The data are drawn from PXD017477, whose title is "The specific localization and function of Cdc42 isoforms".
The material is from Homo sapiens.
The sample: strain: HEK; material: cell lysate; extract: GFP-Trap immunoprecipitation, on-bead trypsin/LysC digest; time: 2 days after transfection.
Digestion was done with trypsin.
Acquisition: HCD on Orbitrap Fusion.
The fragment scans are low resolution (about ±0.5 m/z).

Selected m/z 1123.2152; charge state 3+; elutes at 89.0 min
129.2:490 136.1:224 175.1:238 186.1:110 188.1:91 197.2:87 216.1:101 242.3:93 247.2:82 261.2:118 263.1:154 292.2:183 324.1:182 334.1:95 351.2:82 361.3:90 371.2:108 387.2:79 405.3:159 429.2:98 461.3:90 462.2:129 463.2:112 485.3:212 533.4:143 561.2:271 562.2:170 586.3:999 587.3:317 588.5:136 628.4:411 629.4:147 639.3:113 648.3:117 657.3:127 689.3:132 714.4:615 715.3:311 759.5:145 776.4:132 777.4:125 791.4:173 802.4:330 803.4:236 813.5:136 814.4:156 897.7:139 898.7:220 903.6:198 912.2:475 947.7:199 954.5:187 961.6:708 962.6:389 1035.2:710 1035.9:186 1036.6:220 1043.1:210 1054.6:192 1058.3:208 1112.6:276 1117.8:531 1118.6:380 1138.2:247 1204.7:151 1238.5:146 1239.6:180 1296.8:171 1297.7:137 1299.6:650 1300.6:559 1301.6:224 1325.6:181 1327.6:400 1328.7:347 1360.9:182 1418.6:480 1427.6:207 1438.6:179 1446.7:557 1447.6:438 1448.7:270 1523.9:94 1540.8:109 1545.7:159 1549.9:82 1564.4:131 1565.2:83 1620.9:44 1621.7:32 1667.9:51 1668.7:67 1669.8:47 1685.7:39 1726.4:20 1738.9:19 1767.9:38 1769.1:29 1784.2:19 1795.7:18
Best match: KIYKDQMEYMLQNHVFPLFSSELGYMR (very high)
Formula: C154H231N37O42S3; Calculated mass: 3366.6239 Da; Error: -0.1 ppm; Explained intensity: 32%; Bond coverage: 12 of 26; Order not shown by the fragments: K1-I2, M7-E8, Y9-N13, P17-E22, L23-M26
Ions assigned:
mz,ion
1035.2,b_16++
961.6,b_15++
1299.6,y_11
1446.7,y_12
1418.6,y_23++
912.2,b_14++
1447.6,y_12 M+1
175.1,y_1
136.1,Y immonium
1036.6,b_8
1043.1,y_25+++
1360.9,y_22++
1296.8,y_21++
405.3,b_3
1545.7,y_13
1204.7,b_19-H2O++
759.5,b_6-NH3
533.4,b_4
776.4,b_6
648.3,b_5
639.3,y_5
242.3,b_2
387.2,b_3-H2O
1668.7,b_13-NH3
1667.9,b_13-H2O
1669.8,b_13-NH3 M+1
1685.7,b_13